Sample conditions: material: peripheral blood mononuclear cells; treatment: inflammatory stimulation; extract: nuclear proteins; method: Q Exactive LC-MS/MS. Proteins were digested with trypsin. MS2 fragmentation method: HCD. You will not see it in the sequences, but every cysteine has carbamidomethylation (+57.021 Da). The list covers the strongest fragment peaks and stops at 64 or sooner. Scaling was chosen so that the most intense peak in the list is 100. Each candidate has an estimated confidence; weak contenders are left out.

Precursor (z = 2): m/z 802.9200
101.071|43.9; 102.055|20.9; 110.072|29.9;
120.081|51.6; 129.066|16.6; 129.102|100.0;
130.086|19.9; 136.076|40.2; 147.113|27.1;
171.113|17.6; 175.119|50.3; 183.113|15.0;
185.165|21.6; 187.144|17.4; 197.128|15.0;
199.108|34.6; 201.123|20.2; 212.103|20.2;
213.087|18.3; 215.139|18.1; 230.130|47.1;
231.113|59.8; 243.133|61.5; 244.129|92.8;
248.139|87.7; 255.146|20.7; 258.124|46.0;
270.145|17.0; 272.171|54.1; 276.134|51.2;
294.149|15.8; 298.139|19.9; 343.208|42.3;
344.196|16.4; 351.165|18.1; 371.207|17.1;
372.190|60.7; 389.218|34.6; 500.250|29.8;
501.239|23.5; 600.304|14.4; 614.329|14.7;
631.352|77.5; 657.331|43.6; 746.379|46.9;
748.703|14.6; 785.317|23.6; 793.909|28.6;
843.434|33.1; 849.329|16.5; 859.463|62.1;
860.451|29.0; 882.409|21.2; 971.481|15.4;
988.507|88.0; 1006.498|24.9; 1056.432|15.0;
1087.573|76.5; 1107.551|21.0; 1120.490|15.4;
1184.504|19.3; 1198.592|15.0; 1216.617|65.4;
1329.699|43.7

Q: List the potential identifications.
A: QFLEVELDQAREK (0.99)

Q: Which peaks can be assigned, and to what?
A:
| m/z | ion |
|---|---|
| 147.11 | y1+ |
| 631.35 | y5+ |
| 988.51 | y8+ |
| 1087.57 | y9+ |
| 1216.62 | y10+ |
| 276.13 | b2+ |
| 389.22 | b3+ |
| 746.38 | b6+ |
| 859.46 | b7+ |
| 129.10 | y1-H2O+ |
| 130.09 | y1-NH3+ |
| 614.33 | y5-NH3+ |
| 971.48 | y8-NH3+ |
| 258.12 | b2-H2O+ |
| 371.21 | b3-H2O+ |
| 372.19 | b3-NH3+ |
| 500.25 | b4-H2O+ |
| 501.24 | b4-NH3+ |
| 600.30 | b5-NH3+ |
| 101.07 | a1+ |
| 248.14 | a2+ |
| 793.91 | precursor-H2O++ |
| 215.14 | int LE-CO |
| 243.13 | int LE |
| 102.06 | imm(E) |
| 120.08 | imm(F) |

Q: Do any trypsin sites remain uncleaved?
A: The count is 1, after R11.

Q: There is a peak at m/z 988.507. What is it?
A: The m/z 988.507 peak is y8+, meaning the last 8 residues (ELDQAREK), charge 1+.